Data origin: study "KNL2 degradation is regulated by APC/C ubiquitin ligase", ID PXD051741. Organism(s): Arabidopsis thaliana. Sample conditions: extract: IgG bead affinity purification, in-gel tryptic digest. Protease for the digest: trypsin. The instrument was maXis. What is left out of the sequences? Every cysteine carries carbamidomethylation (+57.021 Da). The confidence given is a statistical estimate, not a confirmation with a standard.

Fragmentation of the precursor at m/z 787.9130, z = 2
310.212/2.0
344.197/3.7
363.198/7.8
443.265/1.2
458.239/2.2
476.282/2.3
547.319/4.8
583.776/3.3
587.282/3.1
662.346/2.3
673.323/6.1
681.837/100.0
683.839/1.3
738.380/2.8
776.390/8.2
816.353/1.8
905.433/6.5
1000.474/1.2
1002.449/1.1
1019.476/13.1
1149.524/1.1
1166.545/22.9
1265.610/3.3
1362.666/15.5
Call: VIPVFNENDAISTR (99%)
Modifications: none | Precursor mass error: +0.9 ppm | Matched intensity: 97% | Neutral mass: 1573.811 Da | Residues the ladder does not order: S12-R14
Assigned peaks: y3 363.198; y4 476.282; y5 547.319; y6 662.346; y7 776.390; y8 905.433; y9 1019.476; y10 1166.545; y10++ 583.776; y11 1265.610; y12 1362.666; y12++ 681.837; y13++ 738.380; b3 310.212; y9-NH3 1002.449; y10-NH3 1149.524; y12-NH3++ 673.323; int PVF 344.197; int PVFN 458.239; int PVFNE 587.282